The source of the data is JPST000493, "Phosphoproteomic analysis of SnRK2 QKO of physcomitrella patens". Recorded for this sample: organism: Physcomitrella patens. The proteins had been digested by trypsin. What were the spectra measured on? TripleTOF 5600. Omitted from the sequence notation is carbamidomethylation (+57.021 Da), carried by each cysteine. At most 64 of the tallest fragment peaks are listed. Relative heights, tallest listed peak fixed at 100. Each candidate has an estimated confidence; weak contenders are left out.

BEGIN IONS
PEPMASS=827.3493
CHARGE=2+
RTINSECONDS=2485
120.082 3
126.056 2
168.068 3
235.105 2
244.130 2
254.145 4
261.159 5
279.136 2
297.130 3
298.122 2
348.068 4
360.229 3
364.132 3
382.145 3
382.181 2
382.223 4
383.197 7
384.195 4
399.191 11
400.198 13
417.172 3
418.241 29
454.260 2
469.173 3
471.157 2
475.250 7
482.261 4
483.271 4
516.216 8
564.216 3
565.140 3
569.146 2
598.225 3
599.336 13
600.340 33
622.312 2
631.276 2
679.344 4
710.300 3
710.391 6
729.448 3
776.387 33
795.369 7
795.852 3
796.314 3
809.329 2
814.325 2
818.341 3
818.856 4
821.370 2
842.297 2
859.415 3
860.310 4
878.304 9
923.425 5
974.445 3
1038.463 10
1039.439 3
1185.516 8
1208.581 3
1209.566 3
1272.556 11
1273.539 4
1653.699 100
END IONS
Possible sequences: {"FSM(+15.99)SFDM(+15.99)PGFDVNK": "99%"}
Mods: oxidation on M3 and oxidation on M7
Explained intensity: 51%
Measured neutral mass: 1652.684 Da
Order not fixed by the main ion series: F1-S2, N13-K14
Peak identities: 261.159 (y_2) | 360.229 (y_3) | 475.250 (y_4) | 622.312 (y_5) | 679.344 (y_6) | 776.387 (y_7) | 923.425 (y_8) | 1038.463 (y_9) | 1185.516 (y_10) | 1272.556 (y_11) | 710.300 (y_12 2+) | 235.105 (b_2) | 382.145 (b_3) | 469.173 (b_4) | 878.304 (b_7) | 244.130 (y_2-NH3) | 364.132 (b_3-H2O) | 598.225 (b_5-H2O) | 860.310 (b_7-H2O) | 818.341 (prec-H2O 2+) | 1653.699 (prec) | 417.172 (int(PGFD)) | 120.082 (immonium F)